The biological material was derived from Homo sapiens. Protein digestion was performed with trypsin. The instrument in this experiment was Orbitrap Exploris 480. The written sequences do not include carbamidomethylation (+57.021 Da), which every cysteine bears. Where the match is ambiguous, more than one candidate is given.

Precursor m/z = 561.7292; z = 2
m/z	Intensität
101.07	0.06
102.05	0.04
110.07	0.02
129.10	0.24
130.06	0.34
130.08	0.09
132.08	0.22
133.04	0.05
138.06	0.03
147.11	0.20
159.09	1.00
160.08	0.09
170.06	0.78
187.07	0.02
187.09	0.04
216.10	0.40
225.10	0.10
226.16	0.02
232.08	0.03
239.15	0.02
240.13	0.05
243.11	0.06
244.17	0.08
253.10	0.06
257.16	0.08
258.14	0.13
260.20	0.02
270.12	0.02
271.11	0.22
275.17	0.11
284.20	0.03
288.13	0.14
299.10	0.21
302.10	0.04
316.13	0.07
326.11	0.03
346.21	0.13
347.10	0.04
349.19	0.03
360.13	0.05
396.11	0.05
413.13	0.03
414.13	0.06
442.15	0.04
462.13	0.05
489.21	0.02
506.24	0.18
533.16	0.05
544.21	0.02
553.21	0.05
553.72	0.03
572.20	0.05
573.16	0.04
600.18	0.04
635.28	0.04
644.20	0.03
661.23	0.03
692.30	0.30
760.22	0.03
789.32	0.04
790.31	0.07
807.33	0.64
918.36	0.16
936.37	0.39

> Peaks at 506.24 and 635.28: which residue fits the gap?
Here the gap is 129.04, a match for glutamate (E) with its residue mass of 129.04.

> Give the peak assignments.
y1 +K: 147.11
y2 +Q: 275.17
y3 +A: 346.21
y4 +C: 506.24
y5 +E: 635.28
y6 +G: 692.30
y7 +N[Deamidated]: 807.33
y8 +E: 936.37
b2 +WE: 316.13
y1-H2O: 129.10
y1-NH3: 130.08
y2-H2O: 257.16
y2-NH3: 258.14
y4-NH3: 489.21
y7-H2O: 789.32
y7-NH3: 790.31
y8-H2O: 918.36
b3-NH3: 414.13
b6-NH3: 760.22
a2: 288.13
int. GE: 187.07
int. CA: 232.08
int. EN[Deamidated]G: 302.10
int. GEC: 347.10
int. CAQ: 360.13
int. N[Deamidated]GEC: 462.13
immonium Q: 101.07
immonium E: 102.05
immonium C(cam): 133.04
immonium W: 159.09

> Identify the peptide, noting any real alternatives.
WEN[Deamidated]GECAQK
Probability: 99%

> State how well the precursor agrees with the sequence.
The error is -0.8 ppm relative to the theoretical m/z of 561.7297.